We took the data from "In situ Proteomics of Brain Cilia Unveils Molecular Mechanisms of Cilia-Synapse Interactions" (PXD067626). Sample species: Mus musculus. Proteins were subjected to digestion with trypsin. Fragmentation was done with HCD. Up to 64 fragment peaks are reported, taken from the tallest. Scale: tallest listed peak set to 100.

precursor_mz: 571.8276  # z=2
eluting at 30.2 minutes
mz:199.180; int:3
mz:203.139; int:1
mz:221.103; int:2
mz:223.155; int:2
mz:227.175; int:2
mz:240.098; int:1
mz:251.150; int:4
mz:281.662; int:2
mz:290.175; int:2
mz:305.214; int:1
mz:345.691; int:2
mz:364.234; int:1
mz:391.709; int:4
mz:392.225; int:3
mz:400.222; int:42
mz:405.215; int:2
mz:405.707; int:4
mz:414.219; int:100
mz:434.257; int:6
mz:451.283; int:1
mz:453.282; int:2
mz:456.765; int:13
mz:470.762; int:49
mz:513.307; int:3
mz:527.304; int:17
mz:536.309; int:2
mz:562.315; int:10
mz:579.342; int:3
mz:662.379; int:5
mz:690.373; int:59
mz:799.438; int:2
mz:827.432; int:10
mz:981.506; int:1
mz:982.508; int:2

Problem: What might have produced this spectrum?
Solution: [+304.2071]-EQQHLLA
Conf.: 0.98

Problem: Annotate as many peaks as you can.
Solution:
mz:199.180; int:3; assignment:internal LL-CO
mz:203.139; int:1; assignment:y2
mz:221.103; int:2; assignment:unknown
mz:223.155; int:2; assignment:internal HL-CO
mz:227.175; int:2; assignment:internal LL
mz:240.098; int:1; assignment:unknown
mz:251.150; int:4; assignment:internal HL
mz:281.662; int:2; assignment:unknown
mz:290.175; int:2; assignment:unknown
mz:305.214; int:1; assignment:tag ion
mz:345.691; int:2; assignment:unknown
mz:364.234; int:1; assignment:internal HLL
mz:391.709; int:4; assignment:unknown
mz:392.225; int:3; assignment:unknown
mz:400.222; int:42; assignment:unknown
mz:405.215; int:2; assignment:b4-H2O++
mz:405.707; int:4; assignment:b4-NH3++
mz:414.219; int:100; assignment:b4++
mz:434.257; int:6; assignment:b1
mz:451.283; int:1; assignment:unknown
mz:453.282; int:2; assignment:y4
mz:456.765; int:13; assignment:unknown
mz:470.762; int:49; assignment:b5++
mz:513.307; int:3; assignment:unknown
mz:527.304; int:17; assignment:b6++
mz:536.309; int:2; assignment:unknown
mz:562.315; int:10; assignment:b2
mz:579.342; int:3; assignment:unknown
mz:662.379; int:5; assignment:a3
mz:690.373; int:59; assignment:b3
mz:799.438; int:2; assignment:a4
mz:827.432; int:10; assignment:b4
mz:981.506; int:1; assignment:unknown
mz:982.508; int:2; assignment:unknown